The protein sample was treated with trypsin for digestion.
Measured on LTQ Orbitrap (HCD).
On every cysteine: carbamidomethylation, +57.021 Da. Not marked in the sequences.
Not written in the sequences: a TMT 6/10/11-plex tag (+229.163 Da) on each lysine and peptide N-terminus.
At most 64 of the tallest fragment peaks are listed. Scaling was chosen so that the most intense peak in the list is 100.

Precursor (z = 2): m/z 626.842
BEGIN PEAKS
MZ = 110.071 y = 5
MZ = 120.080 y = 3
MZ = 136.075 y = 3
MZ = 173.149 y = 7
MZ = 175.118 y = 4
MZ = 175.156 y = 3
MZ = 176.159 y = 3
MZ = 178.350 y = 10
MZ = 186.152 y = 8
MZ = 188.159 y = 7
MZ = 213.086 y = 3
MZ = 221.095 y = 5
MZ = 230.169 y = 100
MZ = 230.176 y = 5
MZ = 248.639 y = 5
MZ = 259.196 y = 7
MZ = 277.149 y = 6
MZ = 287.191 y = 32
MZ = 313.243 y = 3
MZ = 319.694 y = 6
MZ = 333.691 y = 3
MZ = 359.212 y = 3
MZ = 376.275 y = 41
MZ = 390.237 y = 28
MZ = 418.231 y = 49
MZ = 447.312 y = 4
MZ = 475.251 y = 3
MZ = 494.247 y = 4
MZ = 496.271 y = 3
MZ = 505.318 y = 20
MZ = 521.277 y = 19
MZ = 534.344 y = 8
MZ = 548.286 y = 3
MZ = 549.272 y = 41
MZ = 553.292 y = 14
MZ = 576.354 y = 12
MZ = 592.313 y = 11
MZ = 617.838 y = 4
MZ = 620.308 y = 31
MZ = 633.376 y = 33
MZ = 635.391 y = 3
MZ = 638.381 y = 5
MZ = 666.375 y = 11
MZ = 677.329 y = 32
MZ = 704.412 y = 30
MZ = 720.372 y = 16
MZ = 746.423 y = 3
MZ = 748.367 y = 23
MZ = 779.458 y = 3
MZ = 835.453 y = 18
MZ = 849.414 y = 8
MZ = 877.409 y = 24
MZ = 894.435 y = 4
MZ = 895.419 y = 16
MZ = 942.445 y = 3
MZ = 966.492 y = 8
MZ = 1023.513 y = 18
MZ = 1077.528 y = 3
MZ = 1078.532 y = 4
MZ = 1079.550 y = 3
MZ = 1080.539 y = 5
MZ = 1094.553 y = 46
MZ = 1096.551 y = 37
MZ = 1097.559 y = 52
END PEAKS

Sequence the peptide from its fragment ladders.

The 2+ precursor ion, m/z 626.842, has neutral mass 1251.669 Da.

y ladder, read from the C-terminal end, beginning with water plus a proton (19.018):
y1 376.275: +357.257 = K(+229.16)
y2 505.318: +129.043 = E
y3 576.354: +71.036 = A
y4 633.376: +57.022 = G
y5 704.412: +71.036 = A
y6 835.453: +131.041 = M
y7 966.492: +131.039 = M
From the last y ion to the whole peptide (MH+): 286.18 = G with the terminal +229.16

b series from the N-terminal end, starting value H+ (1.007):
b1 287.191: +286.184 = G with the terminal +229.16
b2 418.231: +131.040 = M
b3 549.272: +131.041 = M
b4 620.308: +71.036 = A
b5 677.329: +57.021 = G
b6 748.367: +71.038 = A
b7 877.409: +129.042 = E
From the last b ion to the whole peptide (MH+ - H2O): 357.26 = K(+229.16)

Matched to GMMAGAEK, 1251.672 Da calc.

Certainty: 99%
Assigned peaks: {"230.169": "tag ion", "418.231": "b2", "549.272": "b3", "376.275": "y1", "633.376": "y4", "677.329": "b5", "287.191": "b1", "620.308": "b4", "704.412": "y5", "390.237": "a2", "877.409": "b7", "748.367": "b6", "505.318": "y2", "521.277": "a3", "835.453": "y6", "720.372": "a6", "576.354": "y3", "592.313": "a4", "849.414": "a7", "966.492": "y7", "259.196": "a1", "617.838": "p-H2O^2"}